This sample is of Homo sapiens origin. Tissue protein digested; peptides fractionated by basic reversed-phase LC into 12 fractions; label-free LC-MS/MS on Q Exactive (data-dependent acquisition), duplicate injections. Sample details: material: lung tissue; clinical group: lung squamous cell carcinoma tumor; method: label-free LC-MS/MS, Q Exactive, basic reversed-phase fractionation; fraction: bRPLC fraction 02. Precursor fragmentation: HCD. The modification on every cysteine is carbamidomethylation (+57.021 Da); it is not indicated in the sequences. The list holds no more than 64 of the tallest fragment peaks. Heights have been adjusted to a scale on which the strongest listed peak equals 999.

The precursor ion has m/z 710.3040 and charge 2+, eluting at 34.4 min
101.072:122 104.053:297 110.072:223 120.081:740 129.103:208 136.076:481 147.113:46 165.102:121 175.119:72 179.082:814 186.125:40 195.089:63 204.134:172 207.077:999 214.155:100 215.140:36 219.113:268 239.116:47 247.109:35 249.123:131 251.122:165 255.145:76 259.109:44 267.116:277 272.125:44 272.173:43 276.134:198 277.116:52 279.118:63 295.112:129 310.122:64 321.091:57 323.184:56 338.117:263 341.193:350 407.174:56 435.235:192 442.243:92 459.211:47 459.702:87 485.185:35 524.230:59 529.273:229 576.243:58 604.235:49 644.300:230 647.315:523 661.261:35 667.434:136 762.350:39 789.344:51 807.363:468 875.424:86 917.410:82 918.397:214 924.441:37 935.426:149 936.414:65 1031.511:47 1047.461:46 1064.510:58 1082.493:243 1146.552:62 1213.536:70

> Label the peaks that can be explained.
101.07 imm Q | 104.05 imm M | 110.07 imm H | 120.08 imm F | 129.10 y1-H2O | 136.08 imm Y | 147.11 y1 | 179.08 a1 | 186.13 y2-H2O | 195.09 int. HG | 204.13 y2 | 207.08 b1 | 239.12 int. TH | 251.12 int. MF-CO | 276.13 int. FQ | 279.12 int. MF | 310.12 a2 | 323.18 y3-H2O | 338.12 b2 | 341.19 y3 | 407.17 int. MFQ | 442.24 y4 | 459.21 y8-H2O^2 | 459.70 y8-NH3^2 | 485.19 b3 | 529.27 y5 | 644.30 y6 | 807.36 y7 | 917.41 y8-H2O | 918.40 y8-NH3 | 935.43 y8 | 1082.49 y9 | 1213.54 y10

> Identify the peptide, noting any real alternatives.
[+43.0058]-YMFQYDSTHGK - 0.99

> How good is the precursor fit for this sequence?
The theoretical value, m/z 710.3035, yields a relative error of +0.7 ppm.

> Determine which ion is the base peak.
The ion b1 gives the peak at m/z 207.077; it corresponds to the first residue (Y), charge 1+.